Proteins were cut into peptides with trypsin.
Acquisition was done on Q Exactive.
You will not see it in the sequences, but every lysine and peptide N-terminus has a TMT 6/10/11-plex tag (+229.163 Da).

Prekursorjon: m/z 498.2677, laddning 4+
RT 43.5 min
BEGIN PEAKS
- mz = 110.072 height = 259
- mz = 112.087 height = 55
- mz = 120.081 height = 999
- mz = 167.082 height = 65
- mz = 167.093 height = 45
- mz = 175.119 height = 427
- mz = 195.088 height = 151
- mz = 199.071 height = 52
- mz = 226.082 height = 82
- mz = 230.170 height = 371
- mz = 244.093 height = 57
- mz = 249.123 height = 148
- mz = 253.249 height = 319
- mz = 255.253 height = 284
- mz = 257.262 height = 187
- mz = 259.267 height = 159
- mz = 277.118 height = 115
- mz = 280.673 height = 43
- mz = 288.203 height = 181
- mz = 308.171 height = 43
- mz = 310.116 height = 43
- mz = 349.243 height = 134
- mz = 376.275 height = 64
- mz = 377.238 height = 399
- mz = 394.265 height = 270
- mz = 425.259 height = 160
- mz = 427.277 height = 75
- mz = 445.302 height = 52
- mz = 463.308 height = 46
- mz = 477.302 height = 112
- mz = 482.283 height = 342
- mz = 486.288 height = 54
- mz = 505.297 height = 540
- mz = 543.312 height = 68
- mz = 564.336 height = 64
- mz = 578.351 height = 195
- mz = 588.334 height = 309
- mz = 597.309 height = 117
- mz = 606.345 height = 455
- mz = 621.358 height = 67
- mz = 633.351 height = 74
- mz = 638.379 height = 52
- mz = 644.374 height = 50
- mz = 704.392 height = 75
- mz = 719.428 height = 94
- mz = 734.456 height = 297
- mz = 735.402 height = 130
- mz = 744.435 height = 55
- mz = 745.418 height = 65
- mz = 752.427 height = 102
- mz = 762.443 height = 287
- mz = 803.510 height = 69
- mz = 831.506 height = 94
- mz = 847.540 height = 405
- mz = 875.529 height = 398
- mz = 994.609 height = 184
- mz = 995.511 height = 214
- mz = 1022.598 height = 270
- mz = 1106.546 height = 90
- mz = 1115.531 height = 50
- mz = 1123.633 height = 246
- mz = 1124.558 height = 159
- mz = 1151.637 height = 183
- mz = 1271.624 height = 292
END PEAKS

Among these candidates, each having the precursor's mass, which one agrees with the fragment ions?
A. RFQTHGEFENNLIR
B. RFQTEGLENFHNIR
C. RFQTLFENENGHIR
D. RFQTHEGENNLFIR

C: RFQTLFENENGHIR. b and y ions matched in the spectrum: 3 for A, 3 for B, 10 for C and 3 for D.

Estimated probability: 0.99
Ion assignments:
ion	m/z
imm H	110.072
imm R-NH3	112.087
imm F	120.081
y1	175.119
whole tag	230.170
y2	288.203
GHI internal	308.171
y3	425.259
y4	482.283
b8++	633.351
b3-NH3	644.374
a4	734.456
b4-H2O	744.435
b4-NH3	745.418
b4	762.443
a5	847.540
b5	875.529
a6	994.609
b6	1022.598
y9	1115.531
b7	1151.637